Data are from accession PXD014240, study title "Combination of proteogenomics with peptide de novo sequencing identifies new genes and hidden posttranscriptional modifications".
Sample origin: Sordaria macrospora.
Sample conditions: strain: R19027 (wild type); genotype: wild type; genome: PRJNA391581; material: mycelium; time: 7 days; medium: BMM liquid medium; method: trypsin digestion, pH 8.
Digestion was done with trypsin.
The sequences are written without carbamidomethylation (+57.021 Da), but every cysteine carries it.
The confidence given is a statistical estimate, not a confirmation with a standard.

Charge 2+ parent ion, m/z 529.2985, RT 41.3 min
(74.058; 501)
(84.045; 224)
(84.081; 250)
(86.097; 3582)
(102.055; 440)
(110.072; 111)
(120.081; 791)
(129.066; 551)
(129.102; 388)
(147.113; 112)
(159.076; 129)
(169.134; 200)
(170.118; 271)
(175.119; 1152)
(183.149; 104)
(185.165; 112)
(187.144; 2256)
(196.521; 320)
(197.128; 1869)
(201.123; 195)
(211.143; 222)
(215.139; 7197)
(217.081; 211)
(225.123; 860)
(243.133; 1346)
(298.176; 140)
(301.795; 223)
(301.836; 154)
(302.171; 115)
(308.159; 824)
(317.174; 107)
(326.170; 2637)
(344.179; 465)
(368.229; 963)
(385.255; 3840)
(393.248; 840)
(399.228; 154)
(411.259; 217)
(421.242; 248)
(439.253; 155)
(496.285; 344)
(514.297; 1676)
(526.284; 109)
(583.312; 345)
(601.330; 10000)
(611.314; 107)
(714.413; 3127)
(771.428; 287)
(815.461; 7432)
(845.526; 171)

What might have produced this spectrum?
EITLSEPIR (confidence 99%)

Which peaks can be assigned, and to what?
| m/z | ion |
|---|---|
| 601.330 | y5 |
| 815.461 | y7 |
| 215.139 | a2 |
| 385.255 | y3 |
| 86.097 | immonium L/I |
| 714.413 | y6 |
| 326.170 | b3-H2O |
| 514.297 | y4 |
| 243.133 | b2 |
| 175.119 | y1 |
| 368.229 | y3-NH3 |
| 225.123 | b2-H2O |
| 344.179 | b3 |
| 102.055 | a1 |
| 496.285 | y4-H2O |
| 84.045 | immonium E-H2O |
| 211.143 | int(PI) |
| 217.081 | int(SE) |
| 201.123 | int(LS) |
| 439.253 | b4-H2O |
| 399.228 | y7-H2O++ |
| 302.171 | int(TLS) |
| 526.284 | b5-H2O |
| 183.149 | int(PI-CO) |

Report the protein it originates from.
RNA cytidine acetyltransferase (NAT10, A0A8S9A2K8), residues 470 to 478.

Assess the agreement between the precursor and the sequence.
Using the theoretical m/z of 529.2980, one obtains an error of +0.9 ppm.

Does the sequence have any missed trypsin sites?
None.

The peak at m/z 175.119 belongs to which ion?
The annotation at m/z 175.119 is y1, which stands for the last residue (R), charge 1+.